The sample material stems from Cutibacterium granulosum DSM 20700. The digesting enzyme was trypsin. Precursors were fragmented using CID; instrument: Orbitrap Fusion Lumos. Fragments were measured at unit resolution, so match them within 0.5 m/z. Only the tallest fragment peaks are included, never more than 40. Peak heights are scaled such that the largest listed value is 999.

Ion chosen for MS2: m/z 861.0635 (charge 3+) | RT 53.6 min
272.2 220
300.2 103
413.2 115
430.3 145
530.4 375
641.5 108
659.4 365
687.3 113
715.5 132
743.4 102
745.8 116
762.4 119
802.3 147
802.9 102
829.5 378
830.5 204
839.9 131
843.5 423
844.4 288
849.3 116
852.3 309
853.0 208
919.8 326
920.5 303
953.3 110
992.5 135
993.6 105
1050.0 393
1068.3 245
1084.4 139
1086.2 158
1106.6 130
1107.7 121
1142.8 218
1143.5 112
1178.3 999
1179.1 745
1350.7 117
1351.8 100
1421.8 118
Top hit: LIADAC[+57.0215]VSFDEHC[+57.0215]AYGIEPNTAK - 0.99
Modified residues: carbamidomethylation on C6 and carbamidomethylation on C13 | Mass error: +2.4 ppm | Bond coverage: 10 of 22 | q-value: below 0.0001 | From protein: Fumarate hydratase class II (fumC, U1FE75) | Protein positions: 377-399 | Order taken from the database: A5-V7, S8-F9, E11-A14, G16-I17, P19-K23
Interpreted peaks:
413.2	b4
530.4	y5
659.4	y6
715.5	a7
743.4	b7
745.8	y13++
762.4	y20+++
802.9	y14++
829.5	y8
919.8	y16++
953.3	b17-H2O++
992.5	y9
993.6	y9 isotope
1142.8	y20++
1178.3	y21++